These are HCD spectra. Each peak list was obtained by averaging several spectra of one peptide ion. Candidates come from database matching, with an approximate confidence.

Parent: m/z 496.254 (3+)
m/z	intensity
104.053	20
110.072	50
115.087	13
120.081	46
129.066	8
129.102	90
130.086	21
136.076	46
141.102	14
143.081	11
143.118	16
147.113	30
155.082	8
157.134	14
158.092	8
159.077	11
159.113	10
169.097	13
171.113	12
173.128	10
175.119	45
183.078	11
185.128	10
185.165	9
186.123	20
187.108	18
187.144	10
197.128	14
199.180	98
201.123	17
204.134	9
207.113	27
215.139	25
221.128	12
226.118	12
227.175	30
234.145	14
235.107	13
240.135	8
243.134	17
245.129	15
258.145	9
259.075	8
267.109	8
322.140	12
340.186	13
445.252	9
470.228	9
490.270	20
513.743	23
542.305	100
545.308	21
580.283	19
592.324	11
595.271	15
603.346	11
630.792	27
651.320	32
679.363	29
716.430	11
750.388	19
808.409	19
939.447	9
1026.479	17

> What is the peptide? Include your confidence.
LIAYSMEHPGAAAR (almost certain, 99%)

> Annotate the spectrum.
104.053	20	imm(M)
110.072	50	imm(H)
115.087	13	AA-CO internal
120.081	46	n/a
129.066	8	GA internal
129.102	90	n/a
130.086	21	n/a
136.076	46	imm(Y)
141.102	14	n/a
143.081	11	AA internal
143.118	16	n/a
147.113	30	n/a
155.082	8	PG internal
157.134	14	IA-CO internal
158.092	8	y1-NH3
159.077	11	n/a
159.113	10	n/a
169.097	13	n/a
171.113	12	n/a
173.128	10	n/a
175.119	45	y1
183.078	11	n/a
185.128	10	IA internal
185.165	9	n/a
186.123	20	n/a
187.108	18	n/a
187.144	10	n/a
197.128	14	n/a
199.180	98	a2
201.123	17	n/a
204.134	9	n/a
207.113	27	AY-CO internal
215.139	25	n/a
221.128	12	n/a
226.118	12	PGA internal
227.175	30	b2
234.145	14	n/a
235.107	13	AY internal
240.135	8	n/a
243.134	17	n/a
245.129	15	n/a
258.145	9	n/a
259.075	8	n/a
267.109	8	EH internal
322.140	12	AYS internal
340.186	13	y7++
445.252	9	y5
470.228	9	y9++
490.270	20	n/a
513.743	23	y10++
542.305	100	y6
545.308	21	n/a
580.283	19	n/a
592.324	11	n/a
595.271	15	y11++
603.346	11	n/a
630.792	27	y12++
651.320	32	n/a
679.363	29	n/a
716.430	11	n/a
750.388	19	n/a
808.409	19	n/a
939.447	9	y9
1026.479	17	y10

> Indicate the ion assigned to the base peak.
The peak at m/z 542.305 comes from y6, that is, the last 6 residues (PGAAAR), charge 1+.

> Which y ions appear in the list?
y1, y5, y6, y7, y9, y10, y11 and y12.

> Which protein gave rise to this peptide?
Large ribosomal subunit protein uL10 (rplJ, P0A7J3), residues 81 to 94.